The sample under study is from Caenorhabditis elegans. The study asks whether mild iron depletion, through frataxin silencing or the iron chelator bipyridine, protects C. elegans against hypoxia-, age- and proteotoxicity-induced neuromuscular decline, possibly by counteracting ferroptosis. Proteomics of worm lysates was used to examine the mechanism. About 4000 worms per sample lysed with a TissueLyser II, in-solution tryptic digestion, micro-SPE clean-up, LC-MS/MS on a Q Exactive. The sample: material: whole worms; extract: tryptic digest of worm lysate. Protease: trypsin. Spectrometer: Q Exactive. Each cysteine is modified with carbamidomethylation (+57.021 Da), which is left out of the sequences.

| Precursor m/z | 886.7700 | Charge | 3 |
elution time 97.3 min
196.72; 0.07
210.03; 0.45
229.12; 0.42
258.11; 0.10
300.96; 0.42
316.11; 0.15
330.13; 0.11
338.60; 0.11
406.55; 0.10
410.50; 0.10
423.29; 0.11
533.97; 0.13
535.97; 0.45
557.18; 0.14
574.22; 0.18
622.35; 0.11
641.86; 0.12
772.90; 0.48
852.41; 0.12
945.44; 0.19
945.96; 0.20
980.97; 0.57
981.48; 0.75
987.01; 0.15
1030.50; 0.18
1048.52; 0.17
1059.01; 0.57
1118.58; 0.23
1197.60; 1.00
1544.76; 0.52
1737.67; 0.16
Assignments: 229.12 (b2); 316.11 (internal-ADE); 330.13 (internal-EEA); 772.90 (y14++); 945.44 (y17++); 980.97 (y18++); 981.48 (y18++ M+1); 1030.50 (y19++); 1059.01 (y20++); 1118.58 (y10); 1544.76 (y14)
Match: VEEALGVASEEPETVADEAVKTEQK
Est. probability: 0.90
Monoisotopic mass: 2657.2920 Da
Bonds covered: 7 of 24
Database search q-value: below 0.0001
Source protein: Tetratricopeptide SHNi-TPR domain-containing protein (nasp-2, O17687)
Protein positions: 240-264
Neutral mass: 2657.288 Da